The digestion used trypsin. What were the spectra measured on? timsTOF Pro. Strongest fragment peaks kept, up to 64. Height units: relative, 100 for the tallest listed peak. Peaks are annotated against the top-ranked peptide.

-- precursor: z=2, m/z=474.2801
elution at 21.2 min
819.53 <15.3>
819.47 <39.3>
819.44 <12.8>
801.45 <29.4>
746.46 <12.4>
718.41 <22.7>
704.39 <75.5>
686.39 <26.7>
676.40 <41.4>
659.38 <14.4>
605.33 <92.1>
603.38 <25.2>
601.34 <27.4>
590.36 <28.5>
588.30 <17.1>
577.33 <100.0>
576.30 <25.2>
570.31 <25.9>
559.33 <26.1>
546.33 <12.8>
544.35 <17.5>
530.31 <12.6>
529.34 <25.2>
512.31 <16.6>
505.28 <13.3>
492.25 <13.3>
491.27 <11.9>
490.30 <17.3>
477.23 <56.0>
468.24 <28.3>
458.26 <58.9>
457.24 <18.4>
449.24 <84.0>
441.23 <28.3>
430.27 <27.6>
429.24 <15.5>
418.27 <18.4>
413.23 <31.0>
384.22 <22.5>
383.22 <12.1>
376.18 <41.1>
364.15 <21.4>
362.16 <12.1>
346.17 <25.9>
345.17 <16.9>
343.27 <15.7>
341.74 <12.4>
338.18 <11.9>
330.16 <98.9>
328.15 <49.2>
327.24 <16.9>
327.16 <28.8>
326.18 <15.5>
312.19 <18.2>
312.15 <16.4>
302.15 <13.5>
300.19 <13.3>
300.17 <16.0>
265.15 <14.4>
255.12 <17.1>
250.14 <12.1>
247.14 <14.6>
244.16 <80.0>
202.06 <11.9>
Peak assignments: 244.16 -> y2; 490.30 -> y4; 603.38 -> y5; 718.41 -> y6; 819.47 -> y7; 458.26 -> b4; 605.33 -> b5; 704.39 -> b6; 801.45 -> b7; 327.16 -> b3-18; 328.15 -> b3-17; 441.23 -> b4-17; 588.30 -> b5-17; 686.39 -> b6-18; 430.27 -> a4; 577.33 -> a5; 676.40 -> a6; 330.16 -> internal TDI; 376.18 -> internal DIF; 477.23 -> internal TDIF
Best hit: KTDIFVPK (confident, 99%)
Modified residues: none; Formula: C45H74N10O12; Calculated monoisotopic mass: 946.5488 Da; Precursor error: -3.3 ppm; Cleavages seen: 7 of 7; Precursor neutral mass: 946.546 Da; Stretches of unproven order: none